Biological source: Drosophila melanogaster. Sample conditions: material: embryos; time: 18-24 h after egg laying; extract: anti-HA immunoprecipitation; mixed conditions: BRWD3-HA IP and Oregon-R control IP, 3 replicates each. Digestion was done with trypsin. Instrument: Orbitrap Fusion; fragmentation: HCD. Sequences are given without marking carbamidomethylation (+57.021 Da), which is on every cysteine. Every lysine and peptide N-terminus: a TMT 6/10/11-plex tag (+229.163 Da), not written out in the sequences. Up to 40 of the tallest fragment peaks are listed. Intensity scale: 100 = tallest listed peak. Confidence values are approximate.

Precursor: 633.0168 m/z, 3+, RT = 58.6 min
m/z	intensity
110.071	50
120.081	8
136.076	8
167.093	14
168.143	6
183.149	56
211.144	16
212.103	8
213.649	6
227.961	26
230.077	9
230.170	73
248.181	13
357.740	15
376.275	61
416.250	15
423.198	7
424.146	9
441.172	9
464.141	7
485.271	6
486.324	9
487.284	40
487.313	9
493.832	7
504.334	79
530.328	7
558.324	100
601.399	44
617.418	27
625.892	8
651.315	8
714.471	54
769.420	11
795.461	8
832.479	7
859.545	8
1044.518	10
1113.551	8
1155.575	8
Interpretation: WAAPNNDGGAPIQK, very strong, 99%
Modified residues: only the fixed ones | Formula: C79[13C]8H135N21[15N]2O24 | Monoisotopic mass: 1896.0259 Da | Matched intensity: 68% | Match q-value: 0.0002 | Stretches of unproven order: P4-N5, N6-A10
Labelled peaks:
* 558.324 = b3
* 504.334 = y2
* 230.170 = tag ion
* 376.275 = y1
* 183.149 = internal PI-CO
* 714.471 = y4
* 487.284 = b2
* 617.418 = y3
* 211.144 = internal PI
* 357.740 = y4++
* 416.250 = b1
* 769.420 = b5
* 486.324 = y2-H2O
* 230.077 = internal ND
* 487.313 = y2-NH3
* 441.172 = internal PNND
* 212.103 = internal PN
* 530.328 = a3